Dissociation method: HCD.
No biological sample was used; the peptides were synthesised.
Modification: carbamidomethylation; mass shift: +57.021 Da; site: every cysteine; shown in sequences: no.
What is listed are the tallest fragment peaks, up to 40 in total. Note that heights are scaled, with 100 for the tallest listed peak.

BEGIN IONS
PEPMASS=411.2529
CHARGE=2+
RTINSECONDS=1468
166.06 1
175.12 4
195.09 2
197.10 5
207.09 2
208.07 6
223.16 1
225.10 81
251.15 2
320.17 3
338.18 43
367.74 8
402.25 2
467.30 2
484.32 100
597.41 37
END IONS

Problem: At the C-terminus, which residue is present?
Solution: Arginine (R).

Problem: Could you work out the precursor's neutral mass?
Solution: (m/z − 1.00728) × 2 = 820.491 Da.

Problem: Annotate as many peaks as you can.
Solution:
y1: 175.12
a2: 197.10
b2-H2O: 207.09
internal HI-CO: 223.16
b2: 225.10
internal HI: 251.15
b3-H2O: 320.17
b3: 338.18
y6(2+): 367.74
parent-H2O(2+): 402.25
y4-NH3: 467.30
y4: 484.32
y5: 597.41

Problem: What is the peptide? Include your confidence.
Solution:
1. SHIPLVR: very strong, 98%

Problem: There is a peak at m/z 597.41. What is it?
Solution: That peak, m/z 597.41, is y5: the last 5 residues (IPLVR), charge 1+.

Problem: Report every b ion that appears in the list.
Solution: b2 and b3.

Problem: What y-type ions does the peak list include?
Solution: y1, y4, y5 and y6.

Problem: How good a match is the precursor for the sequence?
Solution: By calculation the m/z is 411.2532, which means an error of -0.8 ppm.